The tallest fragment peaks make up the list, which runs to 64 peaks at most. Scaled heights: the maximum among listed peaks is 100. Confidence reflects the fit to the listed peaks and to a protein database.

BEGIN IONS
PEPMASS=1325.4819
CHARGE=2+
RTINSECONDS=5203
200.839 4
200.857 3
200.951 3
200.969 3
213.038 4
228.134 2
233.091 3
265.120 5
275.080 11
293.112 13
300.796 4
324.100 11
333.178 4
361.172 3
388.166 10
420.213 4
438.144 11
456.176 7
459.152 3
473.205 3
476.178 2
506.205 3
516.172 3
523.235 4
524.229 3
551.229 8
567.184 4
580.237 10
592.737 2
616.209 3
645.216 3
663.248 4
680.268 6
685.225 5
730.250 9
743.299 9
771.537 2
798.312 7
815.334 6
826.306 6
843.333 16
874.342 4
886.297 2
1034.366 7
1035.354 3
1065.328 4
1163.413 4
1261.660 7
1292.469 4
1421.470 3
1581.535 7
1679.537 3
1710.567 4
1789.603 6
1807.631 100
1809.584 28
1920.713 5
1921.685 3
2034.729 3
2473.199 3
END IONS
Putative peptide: YEYC[+57.0215]NIPEC[+57.0215]EEEC[+57.0215]MYC[+57.0215]SGEK
Confidence: 99%
Modified residues: carbamidomethylation on C4, carbamidomethylation on C9, carbamidomethylation on C13 and carbamidomethylation on C16
Chemical formula: C108H156N26O42S5
Explained intensity: 70%
Bond coverage: 15 of 19
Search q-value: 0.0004
Protein: Plasminogen (Plg, Q01177)
Position in protein: 173-192
Protein's organism: Rattus norvegicus
Observed mass: 2648.949 Da
Labelled peaks: 228.13 = internal NI, 265.12 = a2, 275.08 = internal C[+57.0215]N, 293.11 = b2, 324.10 = internal YC[+57.0215], 333.18 = y3, 388.17 = internal C[+57.0215]NI, 420.21 = y4, 438.14 = internal YC[+57.0215]N, 456.18 = b3, 516.17 = internal PEC[+57.0215]E, 551.23 = internal YC[+57.0215]NI, 567.18 = internal EYC[+57.0215]N, 580.24 = y5, 616.21 = b4, 645.22 = internal PEC[+57.0215]EE, 730.25 = b5, 743.30 = y6, 815.33 = a6, 826.31 = b6-NH3, 843.33 = b6, 874.34 = y7, 1034.37 = y8, 1163.41 = y9, 1292.47 = y10, 1581.54 = y12, 1710.57 = y13, 1789.60 = y14-H2O, 1807.63 = y14, 1920.71 = y15, 2034.73 = y16

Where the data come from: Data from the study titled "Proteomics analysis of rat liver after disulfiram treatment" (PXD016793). The sample was prepared from Rattus norvegicus. Recorded for this sample: strain: Sprague-Dawley; material: liver; treatment: disulfiram; dose: 100 mg/kg body weight; medium: standard diet; time: 12 weeks. The digest was prepared with trypsin. Measured on Q Exactive (HCD).